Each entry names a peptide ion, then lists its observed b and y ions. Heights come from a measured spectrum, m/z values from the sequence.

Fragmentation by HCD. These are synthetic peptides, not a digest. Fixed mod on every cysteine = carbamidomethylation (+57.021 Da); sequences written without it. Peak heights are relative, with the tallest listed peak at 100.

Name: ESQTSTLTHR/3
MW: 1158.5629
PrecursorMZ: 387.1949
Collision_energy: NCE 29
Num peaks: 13
156.59 2 y(2)^2
175.12 38 y(1)
207.12 7 y(3)^2
263.66 10 y(4)^2
312.18 37 y(2)
314.18 15 y(5)^2
357.70 25 y(6)^2
408.22 13 y(7)^2
413.23 100 y(3)
526.31 46 y(4)
627.36 31 y(5)
714.39 24 y(6)
815.44 9 y(7)

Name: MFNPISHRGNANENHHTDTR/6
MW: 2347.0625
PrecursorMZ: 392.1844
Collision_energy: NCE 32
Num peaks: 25
175.12 10 y(1)
246.62 1 y(4)^2
276.17 100 y(2)
279.12 10 b(2)
294.14 1 y(7)^3
315.15 11 y(5)^2
337.15 1 y(8)^3
375.17 1 y(9)^3
383.68 4 y(6)^2
391.19 7 y(3)
393.16 14 b(3)
440.70 2 y(7)^2
490.21 5 b(4)
492.24 20 y(4)
492.25 20 b(8)^2
505.23 1 y(8)^2
507.90 1 y(13)^3
553.59 2 y(14)^3
562.25 1 y(9)^2
582.60 5 y(15)^3
620.29 3 y(16)^3
629.30 19 y(5)
670.32 2 b(12)^2
766.36 1 y(6)
880.40 1 y(7)

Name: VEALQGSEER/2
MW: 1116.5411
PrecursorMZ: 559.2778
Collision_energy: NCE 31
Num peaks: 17
175.12 9 y(1)
229.12 97 b(2)
300.16 86 b(3)
304.16 14 y(2)
353.16 7 y(6)^2
409.70 5 y(7)^2
413.24 8 b(4)
433.20 4 y(3)
445.22 2 y(8)^2
509.74 1 y(9)^2
520.24 10 y(4)
577.26 100 y(5)
598.32 1 b(6)
705.32 88 y(6)
818.40 42 y(7)
889.44 91 y(8)
1018.48 14 y(9)

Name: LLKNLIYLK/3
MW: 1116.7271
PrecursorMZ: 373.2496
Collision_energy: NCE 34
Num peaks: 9
147.11 100 y(1)
227.18 11 b(2)
260.20 52 y(2)
423.26 40 y(3)
446.29 18 y(7)^2
469.31 31 b(4)
536.34 12 y(4)
582.40 22 b(5)
763.47 15 y(6)

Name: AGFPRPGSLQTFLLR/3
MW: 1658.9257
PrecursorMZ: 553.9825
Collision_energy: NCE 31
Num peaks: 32
129.07 3 b(2)
175.12 6 y(1)
274.68 1 y(4)^2
276.13 4 b(3)
288.20 5 y(2)
325.21 1 y(5)^2
373.19 1 b(4)
385.70 1 b(8)^2
389.23 1 y(6)^2
401.29 10 y(3)
442.24 3 b(9)^2
506.27 2 b(10)^2
529.29 2 b(5)
548.36 15 y(4)
556.80 1 b(11)^2
566.33 2 y(10)^2
644.38 3 y(11)^2
649.40 33 y(5)
683.36 1 b(7)
692.91 100 y(12)^2
743.41 1 b(14)^2
766.44 10 y(13)^2
770.39 10 b(8)
777.46 14 y(6)
794.95 17 y(14)^2
883.48 10 b(9)
890.55 1 y(7)
977.58 1 y(8)
1011.54 3 b(10)
1034.60 1 y(9)
1112.58 1 b(11)
1131.65 4 y(10)

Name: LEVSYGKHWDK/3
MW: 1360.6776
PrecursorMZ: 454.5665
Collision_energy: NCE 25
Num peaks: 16
147.11 5 y(1)
243.13 35 b(2)
262.14 3 y(2)
293.14 2 y(4)^2
342.20 1 b(3)
385.70 2 y(6)^2
467.23 8 y(7)^2
510.75 30 y(8)^2
560.28 100 y(9)^2
585.28 6 y(4)
592.30 1 b(5)
608.29 3 b(10)^2
624.80 44 y(10)^2
770.39 5 y(6)
933.46 3 y(7)
1020.49 4 y(8)

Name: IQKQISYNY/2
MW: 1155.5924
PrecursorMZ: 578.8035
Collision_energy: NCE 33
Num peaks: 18
182.08 81 y(1)
242.15 92 b(2)
296.12 100 y(2)
349.71 3 b(6)^2
370.24 45 b(3)
431.25 6 b(7)^2
459.19 7 y(3)
488.27 6 b(8)^2
498.30 74 b(4)
546.22 6 y(4)
611.39 42 b(5)
659.30 3 y(5)
698.42 27 b(6)
787.36 4 y(6)
861.48 20 b(7)
915.46 89 y(7)
975.53 11 b(8)
1043.52 17 y(8)

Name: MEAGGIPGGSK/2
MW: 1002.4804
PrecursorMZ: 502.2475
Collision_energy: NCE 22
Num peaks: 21
147.11 1 y(1)
234.14 1 y(2)
261.09 79 b(2)
291.17 1 y(3)
332.13 18 b(3)
336.69 1 y(8)^2
348.19 1 y(4)
372.21 3 y(9)^2
389.15 3 b(4)
436.73 4 y(10)^2
445.24 35 y(5)
446.17 2 b(5)
558.32 3 y(6)
559.25 7 b(6)
615.35 8 y(7)
656.31 1 b(7)
672.37 31 y(8)
743.40 100 y(9)
770.35 1 b(9)
857.38 1 b(10)
872.45 14 y(10)

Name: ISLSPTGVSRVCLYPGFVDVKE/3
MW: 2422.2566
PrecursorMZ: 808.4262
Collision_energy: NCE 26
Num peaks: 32
201.12 27 b(2)
276.16 10 y(2)
314.21 5 b(3)
375.22 12 y(3)
401.24 16 b(4)
445.73 7 y(8)^2
490.25 4 y(4)
589.32 2 y(5)
599.34 1 b(6)
629.33 1 b(12)^2
685.88 1 b(13)^2
736.39 3 y(6)
767.41 2 b(14)^2
791.41 1 y(13)^2
793.41 2 y(7)
834.92 4 y(14)^2
884.46 3 y(15)^2
890.46 23 y(8)
912.97 7 y(16)^2
917.98 2 b(17)^2
963.49 7 y(17)^2
1012.02 100 y(18)^2
1025.03 1 b(19)^2
1053.53 4 y(9)
1055.54 46 y(19)^2
1112.08 22 y(20)^2
1155.59 23 y(21)^2
1166.61 1 y(10)
1257.66 1 b(12)
1326.64 1 y(11)
1370.75 1 b(13)
1533.81 4 b(14)